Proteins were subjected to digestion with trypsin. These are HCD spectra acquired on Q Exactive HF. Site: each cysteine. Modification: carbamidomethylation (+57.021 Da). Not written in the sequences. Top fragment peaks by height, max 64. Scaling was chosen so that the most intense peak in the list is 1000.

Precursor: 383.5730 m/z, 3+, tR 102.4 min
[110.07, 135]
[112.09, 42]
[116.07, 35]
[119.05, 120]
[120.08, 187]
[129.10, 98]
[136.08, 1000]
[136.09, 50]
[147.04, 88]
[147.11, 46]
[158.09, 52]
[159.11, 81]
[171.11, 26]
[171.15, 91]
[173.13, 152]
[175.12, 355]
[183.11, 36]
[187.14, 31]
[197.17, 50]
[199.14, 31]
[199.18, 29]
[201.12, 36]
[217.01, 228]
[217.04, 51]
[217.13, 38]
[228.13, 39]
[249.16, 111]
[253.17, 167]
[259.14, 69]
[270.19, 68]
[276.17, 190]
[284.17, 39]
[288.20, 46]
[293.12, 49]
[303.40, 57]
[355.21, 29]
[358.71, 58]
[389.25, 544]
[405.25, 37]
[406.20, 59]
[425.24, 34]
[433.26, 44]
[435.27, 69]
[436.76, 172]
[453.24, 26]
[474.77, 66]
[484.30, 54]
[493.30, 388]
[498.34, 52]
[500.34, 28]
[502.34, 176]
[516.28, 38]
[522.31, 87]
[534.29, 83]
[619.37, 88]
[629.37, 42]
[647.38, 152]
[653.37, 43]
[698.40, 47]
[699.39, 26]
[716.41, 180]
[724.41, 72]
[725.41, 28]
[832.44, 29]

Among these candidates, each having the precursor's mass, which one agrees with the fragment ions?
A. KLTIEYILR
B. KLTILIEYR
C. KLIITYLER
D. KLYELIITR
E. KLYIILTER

D fits best. For the b and y ions, the match counts are 2 for A, 1 for B, 1 for C, 7 for D and 2 for E.

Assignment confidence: very high
Interpreted peaks:
112.09	imm R-NH3
136.08	imm Y
158.09	y_1-NH3
175.12	y_1
259.14	y_2-NH3
276.17	y_2
293.12	internal YE
389.25	y_3
405.25	b_3
406.20	internal LYE
502.34	y_4
516.28	b_4-H2O
534.29	b_4
629.37	b_5-H2O
647.38	b_5